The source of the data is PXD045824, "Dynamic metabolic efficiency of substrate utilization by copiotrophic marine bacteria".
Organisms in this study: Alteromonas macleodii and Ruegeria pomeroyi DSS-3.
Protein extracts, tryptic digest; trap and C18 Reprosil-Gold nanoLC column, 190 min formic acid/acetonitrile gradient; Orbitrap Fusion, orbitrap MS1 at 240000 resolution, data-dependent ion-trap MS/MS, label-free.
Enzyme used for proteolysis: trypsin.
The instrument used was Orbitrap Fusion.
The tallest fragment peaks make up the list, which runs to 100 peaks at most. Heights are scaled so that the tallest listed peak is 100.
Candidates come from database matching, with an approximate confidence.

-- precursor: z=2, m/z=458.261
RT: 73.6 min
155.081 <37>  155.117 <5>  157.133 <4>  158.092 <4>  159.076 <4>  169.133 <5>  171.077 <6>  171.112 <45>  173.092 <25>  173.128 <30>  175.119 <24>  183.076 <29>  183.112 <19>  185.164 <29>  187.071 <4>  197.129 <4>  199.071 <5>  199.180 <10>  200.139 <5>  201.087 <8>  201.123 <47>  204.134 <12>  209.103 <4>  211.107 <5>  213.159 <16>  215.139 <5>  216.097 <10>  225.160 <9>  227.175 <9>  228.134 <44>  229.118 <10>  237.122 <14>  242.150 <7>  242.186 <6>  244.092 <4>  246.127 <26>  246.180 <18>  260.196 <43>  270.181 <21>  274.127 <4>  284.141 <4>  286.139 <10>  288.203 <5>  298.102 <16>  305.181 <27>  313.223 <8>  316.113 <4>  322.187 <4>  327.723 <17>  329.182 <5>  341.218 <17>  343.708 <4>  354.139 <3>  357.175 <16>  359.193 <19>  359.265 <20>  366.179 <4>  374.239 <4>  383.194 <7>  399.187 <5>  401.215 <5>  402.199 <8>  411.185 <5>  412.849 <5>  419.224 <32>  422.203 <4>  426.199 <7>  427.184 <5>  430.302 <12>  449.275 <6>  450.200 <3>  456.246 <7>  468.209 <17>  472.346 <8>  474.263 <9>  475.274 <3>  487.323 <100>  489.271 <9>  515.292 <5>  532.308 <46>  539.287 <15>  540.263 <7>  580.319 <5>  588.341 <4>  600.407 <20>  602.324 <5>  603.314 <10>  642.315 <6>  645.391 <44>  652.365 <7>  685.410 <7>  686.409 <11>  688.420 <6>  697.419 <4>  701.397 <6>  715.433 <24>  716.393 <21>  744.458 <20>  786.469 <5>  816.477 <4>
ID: EADLGAVLK - 0.99
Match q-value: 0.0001 | Residues whose order the peaks leave open: L8-K9
Fragment annotation: y2 = 260.196, y3 = 359.265, y4 = 430.302, y5 = 487.323, y6 = 600.407, y7 = 715.433, y8 = 786.469, b2 = 201.087, b3 = 316.113, y2-H2O = 242.186, y7-H2O = 697.419, b2-H2O = 183.076, b3-H2O = 298.102, b4-H2O = 411.185, b5-H2O = 468.209, a2 = 173.092, int. GAV = 228.134, int. LGA = 242.150, int. DLG = 286.139, int. LGAV = 341.218, int. ADLG = 357.175
Looks chimeric with: GLVLINTGK [z=2] - b2 = 171.112, y2 = 204.134, b3 = 270.181, y3 = 305.181, y4 = 419.224, y5 = 532.308, y6 = 645.391, y7 = 744.458